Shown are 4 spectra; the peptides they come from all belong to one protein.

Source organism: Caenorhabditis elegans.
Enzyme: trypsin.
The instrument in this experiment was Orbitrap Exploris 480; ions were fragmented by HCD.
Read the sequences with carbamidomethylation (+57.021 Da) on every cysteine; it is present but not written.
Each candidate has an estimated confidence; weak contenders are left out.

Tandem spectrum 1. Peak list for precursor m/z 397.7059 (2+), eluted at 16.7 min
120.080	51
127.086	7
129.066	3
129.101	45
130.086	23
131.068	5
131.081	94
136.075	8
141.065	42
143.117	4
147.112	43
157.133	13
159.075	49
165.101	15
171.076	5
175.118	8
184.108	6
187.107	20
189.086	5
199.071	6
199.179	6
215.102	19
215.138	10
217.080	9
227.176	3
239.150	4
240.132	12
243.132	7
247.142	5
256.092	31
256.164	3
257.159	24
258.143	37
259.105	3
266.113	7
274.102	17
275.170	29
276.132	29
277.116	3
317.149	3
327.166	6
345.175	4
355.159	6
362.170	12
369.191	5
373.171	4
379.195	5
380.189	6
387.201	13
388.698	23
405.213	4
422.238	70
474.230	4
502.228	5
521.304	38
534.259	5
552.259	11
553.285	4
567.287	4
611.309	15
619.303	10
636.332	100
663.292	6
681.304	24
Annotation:
m/z 147.112: y1 +K
m/z 275.170: y2 +Q
m/z 422.238: y3 +F
m/z 521.304: y4 +V
m/z 636.332: y5 +D
m/z 369.191: y6++ +T
m/z 159.075: b2 +GT
m/z 274.102: b3 +D
m/z 373.171: b4 +V
m/z 129.101: y1-H2O
m/z 130.086: y1-NH3
m/z 257.159: y2-H2O
m/z 258.143: y2-NH3
m/z 405.213: y3-NH3
m/z 619.303: y5-NH3
m/z 141.065: b2-H2O
m/z 256.092: b3-H2O
m/z 355.159: b4-H2O
m/z 502.228: b5-H2O
m/z 131.081: a2
m/z 345.175: a4
m/z 388.698: precursor-H2O++
m/z 187.107: internal DV-CO
m/z 189.086: internal TD-CO
m/z 199.071: internal TD-H2O
m/z 215.102: internal DV
m/z 217.080: internal TD
m/z 247.142: internal VF
m/z 276.132: internal FQ
m/z 362.170: internal DVF
m/z 120.080: imm F
Likeliest peptide: GTDVFQK
How sure: 0.99

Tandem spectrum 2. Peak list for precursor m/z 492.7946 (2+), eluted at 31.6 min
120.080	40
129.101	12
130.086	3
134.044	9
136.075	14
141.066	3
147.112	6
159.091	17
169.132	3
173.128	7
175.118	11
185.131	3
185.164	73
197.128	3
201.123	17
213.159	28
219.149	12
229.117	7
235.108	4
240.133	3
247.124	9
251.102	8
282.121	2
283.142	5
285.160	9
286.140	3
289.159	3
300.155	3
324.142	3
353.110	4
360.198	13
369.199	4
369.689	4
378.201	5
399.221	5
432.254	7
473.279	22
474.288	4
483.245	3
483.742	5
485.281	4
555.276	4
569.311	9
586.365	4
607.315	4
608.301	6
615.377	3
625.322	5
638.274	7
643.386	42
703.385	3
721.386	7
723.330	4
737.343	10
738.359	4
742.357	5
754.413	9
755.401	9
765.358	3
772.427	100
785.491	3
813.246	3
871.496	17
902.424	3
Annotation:
m/z 175.118: y1 +R
m/z 289.159: y2 +N
m/z 360.198: y3 +A
m/z 473.279: y4 +L
m/z 586.365: y5 +I
m/z 643.386: y6 +G
m/z 772.427: y7 +E
m/z 871.496: y8 +V
m/z 213.159: b2 +IV
m/z 399.221: b4 +EG
m/z 754.413: y7-H2O
m/z 755.401: y7-NH3
m/z 378.201: y7-NH3++
m/z 185.164: a2
m/z 201.123: internal VE-CO
m/z 229.117: internal VE
m/z 286.140: internal VEG
m/z 300.155: internal EGI
Likeliest peptide: IVEGILANR
How sure: 0.99

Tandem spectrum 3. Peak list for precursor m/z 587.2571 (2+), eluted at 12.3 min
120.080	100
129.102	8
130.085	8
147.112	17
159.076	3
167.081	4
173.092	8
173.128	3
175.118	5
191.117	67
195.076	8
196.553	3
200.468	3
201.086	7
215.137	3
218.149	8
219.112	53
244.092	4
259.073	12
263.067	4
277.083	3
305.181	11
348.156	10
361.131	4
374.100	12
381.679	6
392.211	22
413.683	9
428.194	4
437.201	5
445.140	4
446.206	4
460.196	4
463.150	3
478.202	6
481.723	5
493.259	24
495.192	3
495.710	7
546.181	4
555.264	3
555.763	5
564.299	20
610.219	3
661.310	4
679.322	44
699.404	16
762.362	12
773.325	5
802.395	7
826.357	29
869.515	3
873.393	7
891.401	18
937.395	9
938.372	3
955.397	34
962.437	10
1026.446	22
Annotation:
m/z 147.112: y1 +K
m/z 218.149: y2 +A
m/z 305.181: y3 +S
m/z 392.211: y4 +S
m/z 493.259: y5 +T
m/z 564.299: y6 +A
m/z 679.322: y7 +D
m/z 826.357: y8 +M(ox)
m/z 413.683: y8++
m/z 955.397: y9 +E
m/z 478.202: y9++
m/z 1026.446: y10 +A
m/z 219.112: b2 +FA
m/z 348.156: b3 +E
m/z 495.192: b4 +M(ox)
m/z 610.219: b5 +D
m/z 129.102: y1-H2O
m/z 130.085: y1-NH3
m/z 661.310: y7-H2O
m/z 762.362: y8-CH4SO
m/z 891.401: y9-CH4SO
m/z 937.395: y9-H2O
m/z 446.206: y9-CH4SO++
m/z 962.437: y10-CH4SO
m/z 191.117: a2
m/z 159.076: internal SA
m/z 173.092: internal AT
m/z 201.086: internal AE
m/z 259.073: internal EM(ox)-H2O
m/z 263.067: internal M(ox)D
m/z 277.083: internal EM(ox)
m/z 463.150: internal AEM(ox)D
m/z 120.080: imm F
Likeliest peptide: FAEM(ox)DATSSAK
How sure: 0.99

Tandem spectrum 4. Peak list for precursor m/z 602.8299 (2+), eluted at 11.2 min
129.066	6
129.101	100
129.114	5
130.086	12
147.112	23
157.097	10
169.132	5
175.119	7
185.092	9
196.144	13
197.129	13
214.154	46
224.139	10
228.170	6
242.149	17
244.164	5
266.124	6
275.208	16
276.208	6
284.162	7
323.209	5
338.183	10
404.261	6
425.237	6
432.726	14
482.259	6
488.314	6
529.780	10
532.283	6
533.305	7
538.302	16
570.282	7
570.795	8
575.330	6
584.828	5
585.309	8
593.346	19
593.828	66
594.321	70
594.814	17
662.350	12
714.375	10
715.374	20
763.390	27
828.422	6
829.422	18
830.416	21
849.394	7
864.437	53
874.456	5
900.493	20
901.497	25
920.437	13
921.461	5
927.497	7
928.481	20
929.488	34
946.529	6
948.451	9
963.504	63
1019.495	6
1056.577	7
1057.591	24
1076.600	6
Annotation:
m/z 147.112: y1 +K
m/z 404.261: y3 +TR
m/z 533.305: y4 +E
m/z 662.350: y5 +E
m/z 763.390: y6 +T
m/z 864.437: y7 +T
m/z 432.726: y7++
m/z 963.504: y8 +V
m/z 482.259: y8++
m/z 1076.600: y9 +I
m/z 242.149: b2 +QI
m/z 529.780: b9++
m/z 129.101: y1-H2O
m/z 130.086: y1-NH3
m/z 224.139: b2-H2O
m/z 323.209: b3-H2O
m/z 425.237: b4-NH3
m/z 214.154: a2
m/z 593.828: precursor-H2O++
m/z 594.321: precursor-NH3++
m/z 129.114: imm R
Likeliest peptide: QIVTTEETRK
How sure: 0.99

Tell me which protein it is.
Serine/threonine-protein phosphatase 6 regulatory subunit (saps-1, B2D6K9).

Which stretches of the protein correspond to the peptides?
GTDVFQK (89-95), QIVTTEETRK (96-105), IVEGILANR (335-343), FAEMDATSSAK (550-560).

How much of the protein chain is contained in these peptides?
Residues covered: 37; residues in the protein: 778; coverage: 5%.